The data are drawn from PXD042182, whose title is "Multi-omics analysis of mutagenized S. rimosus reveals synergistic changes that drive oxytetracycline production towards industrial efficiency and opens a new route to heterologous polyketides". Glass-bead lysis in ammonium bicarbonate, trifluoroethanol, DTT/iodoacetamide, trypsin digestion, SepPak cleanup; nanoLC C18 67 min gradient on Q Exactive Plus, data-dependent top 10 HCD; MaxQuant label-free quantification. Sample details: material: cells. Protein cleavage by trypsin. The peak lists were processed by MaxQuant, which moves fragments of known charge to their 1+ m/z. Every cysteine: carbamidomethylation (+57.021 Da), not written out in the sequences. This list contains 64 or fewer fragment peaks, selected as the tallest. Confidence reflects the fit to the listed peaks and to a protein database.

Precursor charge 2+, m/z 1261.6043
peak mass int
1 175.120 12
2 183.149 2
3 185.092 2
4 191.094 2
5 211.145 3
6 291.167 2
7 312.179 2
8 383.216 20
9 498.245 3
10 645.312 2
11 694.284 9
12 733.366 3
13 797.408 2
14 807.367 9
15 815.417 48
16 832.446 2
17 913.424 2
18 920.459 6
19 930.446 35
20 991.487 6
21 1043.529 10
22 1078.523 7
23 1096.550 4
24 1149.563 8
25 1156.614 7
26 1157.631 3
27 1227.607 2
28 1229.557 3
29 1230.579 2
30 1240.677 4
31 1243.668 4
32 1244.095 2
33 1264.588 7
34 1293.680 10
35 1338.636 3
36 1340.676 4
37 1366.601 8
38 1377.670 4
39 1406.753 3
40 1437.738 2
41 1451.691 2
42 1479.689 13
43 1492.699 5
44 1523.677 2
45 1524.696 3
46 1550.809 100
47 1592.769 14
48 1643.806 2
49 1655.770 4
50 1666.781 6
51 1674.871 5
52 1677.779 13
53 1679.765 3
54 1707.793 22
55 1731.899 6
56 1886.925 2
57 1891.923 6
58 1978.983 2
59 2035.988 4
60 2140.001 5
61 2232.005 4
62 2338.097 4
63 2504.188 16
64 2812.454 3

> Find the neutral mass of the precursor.
Evaluating 2 × (m/z − 1.00728) gives 2521.194 Da.

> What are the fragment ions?
175.120 -> y1 | 312.179 -> y2 | 383.216 -> y3 | 498.245 -> y4 | 645.312 -> y5 | 815.417 -> y7 | 930.446 -> y8 | 1043.529 -> y9 | 1156.614 -> y10 | 1293.680 -> y11 | 1406.753 -> y12 | 1674.871 -> y15 | 1731.899 -> y16 | 1891.923 -> y17 | 1978.983 -> y18 | 2035.988 -> y19 | 2338.097 -> y22 | 1229.557 -> b13 | 1366.601 -> b14 | 1479.689 -> b15 | 1592.769 -> b16 | 1707.793 -> b17 | 2140.001 -> b21 | 797.408 -> y7-H2O | 913.424 -> y8-NH3 | 1451.691 -> a15

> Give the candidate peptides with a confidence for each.
LAACAGSCGPGNLHLIN(+0.98)GLFDAHR (high)

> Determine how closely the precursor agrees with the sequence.
Since the calculated m/z is 1261.6050, the error works out to -0.6 ppm.